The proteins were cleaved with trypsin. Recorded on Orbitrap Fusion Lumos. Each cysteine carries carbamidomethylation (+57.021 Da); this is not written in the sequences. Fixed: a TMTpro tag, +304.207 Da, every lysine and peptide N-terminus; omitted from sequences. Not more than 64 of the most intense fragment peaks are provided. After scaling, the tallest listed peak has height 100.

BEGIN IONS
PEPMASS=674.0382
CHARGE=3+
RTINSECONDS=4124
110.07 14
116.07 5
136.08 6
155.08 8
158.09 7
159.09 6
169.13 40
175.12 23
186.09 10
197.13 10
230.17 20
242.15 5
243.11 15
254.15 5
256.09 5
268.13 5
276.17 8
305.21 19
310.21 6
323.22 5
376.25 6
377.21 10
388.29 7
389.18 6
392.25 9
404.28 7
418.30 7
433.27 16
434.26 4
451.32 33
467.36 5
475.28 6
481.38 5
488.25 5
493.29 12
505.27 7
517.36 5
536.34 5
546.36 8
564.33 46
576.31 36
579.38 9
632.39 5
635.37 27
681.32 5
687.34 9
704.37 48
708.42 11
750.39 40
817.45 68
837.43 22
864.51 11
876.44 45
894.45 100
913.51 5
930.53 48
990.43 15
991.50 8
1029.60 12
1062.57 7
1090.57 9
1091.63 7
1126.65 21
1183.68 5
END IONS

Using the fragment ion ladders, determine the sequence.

Precursor m/z = 674.0382, charge = 3+, neutral mass = 2019.093 Da.

y series, read from the C-terminus, beginning at water plus a proton (19.018):
y1 175.12: +156.10 = R
y2 276.17: +101.05 = T
y3 377.21: +101.04 = T
y4 505.27: +128.06 = Q
y5 576.31: +71.04 = A
y6 704.37: +128.06 = Q
y7 817.45: +113.08 = L/I
y8 930.53: +113.08 = L/I
y9 1029.60: +99.07 = V
y10 1126.65: +97.05 = P
y11 1183.68: +57.03 = G
Gap between the last y ion and the whole peptide (MH+): 836.42 = a gap of unknown composition

b series (read from the N-terminus; start 1.007, a proton):
b1 392.25: +391.24 = S with the terminal +304.21
b2 493.29: +101.04 = T
b3 564.33: +71.04 = A
b4 635.37: +71.04 = A
b5 750.39: +115.02 = D
b6 837.43: +87.04 = S
b7 894.45: +57.02 = G
b8 991.50: +97.05 = P
b9 1090.57: +99.07 = V

STAADSGPVLLQAQTTR, calculated mass 2019.092 Da, is the peptide that was matched. Telling L from I takes more than these masses.

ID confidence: very strong, 99%
Explained peaks: 155.08 = int. GP; 158.09 = y1-NH3; 169.13 = int. PV-CO; 175.12 = y1; 197.13 = int. PV; 242.15 = int. LQ; 254.15 = int. GPV; 276.17 = y2; 305.21 = whole tag; 310.21 = int. PVL; 377.21 = y3; 392.25 = b1; 475.28 = b2-H2O; 488.25 = y4-NH3; 493.29 = b2; 505.27 = y4; 536.34 = a3; 564.33 = b3; 576.31 = y5; 635.37 = b4; 687.34 = y6-NH3; 704.37 = y6; 750.39 = b5; 817.45 = y7; 837.43 = b6; 876.44 = b7-H2O; 894.45 = b7; 913.51 = y8-NH3; 930.53 = y8; 991.50 = b8; 1029.60 = y9; 1062.57 = a9; 1090.57 = b9; 1126.65 = y10; 1183.68 = y11